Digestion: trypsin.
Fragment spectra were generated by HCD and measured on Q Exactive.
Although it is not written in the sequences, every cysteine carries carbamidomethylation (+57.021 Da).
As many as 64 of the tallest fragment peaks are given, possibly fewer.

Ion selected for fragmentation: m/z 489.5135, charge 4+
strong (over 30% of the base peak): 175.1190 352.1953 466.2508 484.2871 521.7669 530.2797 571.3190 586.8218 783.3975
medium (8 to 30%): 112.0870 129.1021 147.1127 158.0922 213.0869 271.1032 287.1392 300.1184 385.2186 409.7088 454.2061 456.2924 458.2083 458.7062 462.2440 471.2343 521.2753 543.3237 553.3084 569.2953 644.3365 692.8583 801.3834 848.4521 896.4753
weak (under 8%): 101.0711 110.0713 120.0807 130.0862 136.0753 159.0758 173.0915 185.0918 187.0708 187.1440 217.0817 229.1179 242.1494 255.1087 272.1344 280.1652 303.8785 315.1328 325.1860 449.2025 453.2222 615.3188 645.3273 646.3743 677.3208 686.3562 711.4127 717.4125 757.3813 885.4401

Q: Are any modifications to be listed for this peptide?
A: No, nothing to report.

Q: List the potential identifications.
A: DRLVSPDLQLDASVRDR [high, 99%]

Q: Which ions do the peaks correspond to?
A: 101.0711 [Imm-Q], 112.0870 [Imm-R-NH3], 158.0922 [y1-NH3+], 159.0758 [AS internal], 175.1190 [y1+], 185.0918 [SP internal], 187.0708 [DA internal], 213.0869 [PD internal], 229.1179 [DL internal], 242.1494 [LQ internal], 255.1087 [b2-NH3+], 272.1344 [b2+], 300.1184 [SPD internal], 352.1953 [y6++], 385.2186 [b3+], 409.7088 [y7++], 456.2924 [a4+], 462.2440 [y12+++], 466.2508 [y8++], 484.2871 [b4+], 521.2753 [y9-H2O++], 521.7669 [y9-NH3++], 530.2797 [y9++], 543.3237 [a5+], 553.3084 [b5-H2O+], 571.3190 [b5+], 586.8218 [y10++], 615.3188 [y5-NH3+], 644.3365 [y11++], 686.3562 [y6-NH3+], 692.8583 [y12++], 783.3975 [b7+], 801.3834 [y7-NH3+], 896.4753 [b8+]

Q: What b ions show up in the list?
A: b2, b3, b4, b5, b7 and b8.